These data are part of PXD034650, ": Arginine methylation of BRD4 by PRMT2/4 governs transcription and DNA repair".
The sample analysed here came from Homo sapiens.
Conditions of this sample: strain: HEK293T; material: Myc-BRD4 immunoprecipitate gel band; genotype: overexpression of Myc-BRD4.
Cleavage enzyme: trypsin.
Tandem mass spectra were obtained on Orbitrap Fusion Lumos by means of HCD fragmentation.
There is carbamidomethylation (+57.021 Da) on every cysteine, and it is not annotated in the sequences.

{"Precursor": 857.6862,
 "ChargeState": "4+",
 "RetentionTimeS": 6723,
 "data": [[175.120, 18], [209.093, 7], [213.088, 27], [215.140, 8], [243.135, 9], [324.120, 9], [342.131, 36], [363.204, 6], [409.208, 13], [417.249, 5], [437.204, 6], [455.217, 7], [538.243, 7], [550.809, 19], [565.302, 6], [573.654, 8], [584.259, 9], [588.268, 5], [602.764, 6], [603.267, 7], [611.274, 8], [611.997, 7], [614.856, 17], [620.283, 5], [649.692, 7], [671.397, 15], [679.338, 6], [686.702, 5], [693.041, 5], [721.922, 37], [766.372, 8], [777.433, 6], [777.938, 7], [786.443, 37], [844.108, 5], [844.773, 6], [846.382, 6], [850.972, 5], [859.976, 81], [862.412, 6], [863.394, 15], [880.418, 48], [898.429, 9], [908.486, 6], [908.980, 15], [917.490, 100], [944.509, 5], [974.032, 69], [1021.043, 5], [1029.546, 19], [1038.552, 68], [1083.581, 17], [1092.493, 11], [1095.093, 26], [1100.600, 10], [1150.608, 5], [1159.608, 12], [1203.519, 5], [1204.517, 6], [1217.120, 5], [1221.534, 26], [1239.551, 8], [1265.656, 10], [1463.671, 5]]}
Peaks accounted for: 917.490 is y15^2+, 859.976 is y14^2+, 974.032 is y16^2+, 1038.552 is y17^2+, 880.418 is b8-H2O, 786.443 is y13^2+, 721.922 is y12^2+, 342.131 is b3, 213.088 is PD internal, 1095.093 is y18^2+, 1221.534 is b11-H2O, 550.809 is y9^2+, 1029.546 is y26^3+, 175.120 is y1, 614.856 is y10^2+, 1083.581 is y9-NH3, 908.980 is y15-NH3^2+, 671.397 is y11^2+, 1159.608 is y19^2+, 1092.493 is b10-H2O, 1100.600 is y9, 1265.656 is y21^2+, 243.135 is EI internal, 898.429 is b8, 324.120 is b3-H2O, 584.259 is PDEIE internal, 611.274 is b11-H2O^2+, 766.372 is b7-H2O, 1239.551 is b11, 573.654 is y14^3+, 215.140 is TL internal, 455.217 is b4, 649.692 is y16^3+, 611.997 is y15^3+, 777.938 is y13-NH3^2+, 679.338 is b6-H2O, 777.433 is y13-H2O^2+, 437.204 is b4-H2O, 908.486 is y15-H2O^2+, 565.302 is b5-H2O, 850.972 is y14-H2O^2+, 1150.608 is y19-H2O^2+, 620.283 is b11^2+, 1217.120 is y20^2+, 417.249 is y3, 1463.671 is b13-H2O, 844.108 is y21^3+
Candidate: [+27.9949]-EPSLKNSNPDEIEIDFETLKPSTLRELER
P(correct): 0.75
Other possibilities: EPS[+27.9949]LKNSNPDEIEIDFETLKPSTLRELER 0.10
Source protein: Bromodomain-containing protein 4 (BRD4, O60885)
Protein's organism: Homo sapiens